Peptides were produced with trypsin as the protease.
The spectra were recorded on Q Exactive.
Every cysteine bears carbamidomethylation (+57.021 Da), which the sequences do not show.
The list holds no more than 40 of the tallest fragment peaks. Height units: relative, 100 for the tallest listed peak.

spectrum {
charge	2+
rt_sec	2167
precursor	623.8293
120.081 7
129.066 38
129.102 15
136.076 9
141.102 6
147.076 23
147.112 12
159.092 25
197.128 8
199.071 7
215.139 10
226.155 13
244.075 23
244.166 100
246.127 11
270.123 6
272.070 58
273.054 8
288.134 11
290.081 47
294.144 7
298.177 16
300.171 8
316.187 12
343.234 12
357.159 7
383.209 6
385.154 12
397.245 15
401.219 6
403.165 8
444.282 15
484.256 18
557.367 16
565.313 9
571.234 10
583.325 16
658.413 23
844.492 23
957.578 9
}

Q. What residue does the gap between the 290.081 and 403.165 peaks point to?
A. Between the peaks lies a gap of 113.084, matching leucine or isoleucine (L/I), for which the residue mass is 113.084.

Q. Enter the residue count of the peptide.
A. Residue count: 10.

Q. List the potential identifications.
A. ECIWTITVPK, probability 99%

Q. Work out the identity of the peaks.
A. [(147.11, "y1 +K"), (244.17, "y2 +P"), (343.23, "y3 +V"), (444.28, "y4 +T"), (557.37, "y5 +I"), (658.41, "y6 +T"), (844.49, "y7 +W"), (957.58, "y8 +I"), (290.08, "b2 +EC"), (403.17, "b3 +I"), (129.10, "y1-H2O"), (226.16, "y2-H2O"), (272.07, "b2-H2O"), (385.15, "b3-H2O"), (571.23, "b4-H2O"), (197.13, "VP internal"), (215.14, "TI internal"), (270.12, "WT-H2O internal"), (288.13, "WT internal"), (298.18, "TVP internal"), (300.17, "IW internal"), (316.19, "TIT internal"), (383.21, "IWT-H2O internal"), (401.22, "IWT internal"), (159.09, "immonium W")]

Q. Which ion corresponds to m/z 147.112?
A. Peak m/z 147.112 -> y1: the last residue (K), charge 1+.